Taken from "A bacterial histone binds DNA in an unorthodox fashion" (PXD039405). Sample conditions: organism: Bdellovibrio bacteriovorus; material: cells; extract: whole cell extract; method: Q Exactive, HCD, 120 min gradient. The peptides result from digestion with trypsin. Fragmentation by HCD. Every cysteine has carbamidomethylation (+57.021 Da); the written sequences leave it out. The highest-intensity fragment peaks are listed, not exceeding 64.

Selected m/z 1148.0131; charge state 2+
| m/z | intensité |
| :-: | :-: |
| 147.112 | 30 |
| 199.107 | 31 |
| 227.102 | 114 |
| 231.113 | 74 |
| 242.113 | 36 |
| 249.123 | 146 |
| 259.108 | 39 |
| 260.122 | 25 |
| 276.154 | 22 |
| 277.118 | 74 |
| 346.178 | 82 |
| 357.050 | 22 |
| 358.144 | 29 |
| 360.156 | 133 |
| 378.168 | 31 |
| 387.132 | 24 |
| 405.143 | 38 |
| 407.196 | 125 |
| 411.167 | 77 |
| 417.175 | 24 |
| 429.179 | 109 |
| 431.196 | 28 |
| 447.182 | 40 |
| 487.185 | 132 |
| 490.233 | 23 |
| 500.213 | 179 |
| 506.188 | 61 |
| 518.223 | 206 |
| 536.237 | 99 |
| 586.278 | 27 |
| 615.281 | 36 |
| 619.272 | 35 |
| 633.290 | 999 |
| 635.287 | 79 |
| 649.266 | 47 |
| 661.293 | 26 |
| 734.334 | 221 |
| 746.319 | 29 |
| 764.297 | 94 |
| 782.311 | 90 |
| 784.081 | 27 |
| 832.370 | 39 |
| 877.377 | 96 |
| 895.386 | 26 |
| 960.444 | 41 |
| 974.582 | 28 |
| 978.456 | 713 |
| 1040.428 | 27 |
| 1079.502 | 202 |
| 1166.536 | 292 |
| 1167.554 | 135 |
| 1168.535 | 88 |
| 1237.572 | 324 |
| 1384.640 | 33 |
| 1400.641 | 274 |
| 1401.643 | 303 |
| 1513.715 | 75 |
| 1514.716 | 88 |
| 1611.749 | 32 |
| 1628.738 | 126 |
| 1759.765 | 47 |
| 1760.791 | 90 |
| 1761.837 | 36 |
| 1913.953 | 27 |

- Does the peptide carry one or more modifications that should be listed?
  Modifications to report: none.

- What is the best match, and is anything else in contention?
  1. EFTSAMDLYASTPFTPEMEK - firm

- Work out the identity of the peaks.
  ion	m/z
y(5)	633.290
y(8)	978.456
y(11)	1237.572
y(12) isotope	1401.643
y(10)	1166.536
y(12)	1400.641
y(6)	734.334
b(5)-H2O	518.223
y(9)	1079.502
a(2)	249.123
b(3)-H2O	360.156
int(PEME)	487.185
y(14)	1628.738
y(3)	407.196
int(PE)	227.102
b(5)	536.237
b(8)-H2O	877.377
b(7)-H2O	764.297
b(7)	782.311
y(13) isotope	1514.716
int(TPF)	346.178
y(13)	1513.715
b(2)	277.118
b(16)	1759.765
b(6)-H2O	649.266
y(8)-H2O	960.444
b(4)-H2O	447.182
b(2)-H2O	259.108
int(SAMD)	405.143
y(5)-H2O	615.281
int(TSA-H2O)	242.113
b(3)	378.168
int(TP)	199.107
y(1)	147.112
int(PEM)	358.144
int(AMDL)	431.196
b(9)-H2O	1040.428
b(8)	895.386
int(TSA)	260.122
y(2)	276.154

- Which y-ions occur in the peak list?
  y1, y2, y3, y5, y6, y8, y9, y10, y11, y12, y13 and y14.

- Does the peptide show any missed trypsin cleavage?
  No missed sites.

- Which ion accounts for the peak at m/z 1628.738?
  The ion observed at m/z 1628.738 is y(14). It represents the last 14 residues (DLYASTPFTPEMEK), charge 1+.